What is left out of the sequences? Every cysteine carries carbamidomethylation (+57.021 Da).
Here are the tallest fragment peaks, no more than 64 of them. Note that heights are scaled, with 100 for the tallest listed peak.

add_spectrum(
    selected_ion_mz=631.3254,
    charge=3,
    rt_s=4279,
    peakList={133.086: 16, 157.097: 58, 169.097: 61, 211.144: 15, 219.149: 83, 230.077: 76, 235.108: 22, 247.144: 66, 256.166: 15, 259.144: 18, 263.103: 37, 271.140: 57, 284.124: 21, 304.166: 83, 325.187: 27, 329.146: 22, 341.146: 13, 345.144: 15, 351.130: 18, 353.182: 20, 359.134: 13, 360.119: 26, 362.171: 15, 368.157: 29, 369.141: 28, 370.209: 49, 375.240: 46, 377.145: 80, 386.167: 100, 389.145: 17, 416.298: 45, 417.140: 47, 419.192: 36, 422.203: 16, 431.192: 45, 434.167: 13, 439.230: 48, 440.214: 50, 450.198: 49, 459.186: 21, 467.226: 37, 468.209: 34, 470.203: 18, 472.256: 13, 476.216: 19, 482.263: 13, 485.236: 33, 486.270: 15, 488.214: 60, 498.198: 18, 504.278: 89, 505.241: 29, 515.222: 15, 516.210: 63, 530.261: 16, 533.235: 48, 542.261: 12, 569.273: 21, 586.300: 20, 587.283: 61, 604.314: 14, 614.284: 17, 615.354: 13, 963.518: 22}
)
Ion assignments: 963.518 (y8) | 482.263 (y8^2+) | 325.187 (b3-H2O)
Peptide matches:
- ITQTAEGLDPENYLSIK (60%)

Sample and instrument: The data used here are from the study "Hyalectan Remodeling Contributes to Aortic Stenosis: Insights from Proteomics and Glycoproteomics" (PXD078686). The specimen is from Homo sapiens. Sample conditions: material: aortic valve leaflet; extract: 4 M guanidine hydrochloride extract (core matrisome), deglycosylated. Enzyme used for proteolysis: trypsin. Instrument: Q Exactive HF, HCD.